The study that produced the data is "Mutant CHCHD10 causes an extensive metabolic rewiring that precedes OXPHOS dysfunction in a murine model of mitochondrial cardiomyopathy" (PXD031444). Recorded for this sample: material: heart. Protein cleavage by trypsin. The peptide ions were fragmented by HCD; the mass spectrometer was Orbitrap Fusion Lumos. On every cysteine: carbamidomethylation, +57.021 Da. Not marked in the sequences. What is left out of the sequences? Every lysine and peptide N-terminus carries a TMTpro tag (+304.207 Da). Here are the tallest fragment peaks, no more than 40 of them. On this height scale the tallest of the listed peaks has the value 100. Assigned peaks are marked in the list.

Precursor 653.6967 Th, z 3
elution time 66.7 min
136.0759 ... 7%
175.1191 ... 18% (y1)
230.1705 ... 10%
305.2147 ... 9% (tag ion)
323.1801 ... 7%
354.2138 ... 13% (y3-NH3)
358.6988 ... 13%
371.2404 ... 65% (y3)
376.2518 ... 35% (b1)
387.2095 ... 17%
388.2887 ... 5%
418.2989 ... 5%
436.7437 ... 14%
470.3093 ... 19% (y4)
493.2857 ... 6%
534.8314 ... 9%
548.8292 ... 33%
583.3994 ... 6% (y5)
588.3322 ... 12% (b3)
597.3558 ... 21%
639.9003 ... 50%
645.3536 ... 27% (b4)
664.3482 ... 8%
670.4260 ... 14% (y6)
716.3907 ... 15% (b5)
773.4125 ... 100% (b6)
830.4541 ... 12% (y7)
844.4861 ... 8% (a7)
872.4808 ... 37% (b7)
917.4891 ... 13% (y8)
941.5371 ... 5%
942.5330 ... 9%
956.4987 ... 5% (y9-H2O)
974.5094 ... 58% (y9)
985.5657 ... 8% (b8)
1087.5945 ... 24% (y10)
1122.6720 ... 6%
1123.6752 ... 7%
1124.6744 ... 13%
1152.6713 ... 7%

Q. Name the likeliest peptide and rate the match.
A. APN[Deamidated]GAGVLGSCSLVPVR, probable

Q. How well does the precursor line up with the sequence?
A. We calculate m/z 653.6933, so the error is +5.2 ppm.

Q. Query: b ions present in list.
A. b1, b3, b4, b5, b6, b7 and b8.

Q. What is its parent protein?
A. Protein 4.2 (Epb42, P49222), residues 353 to 369.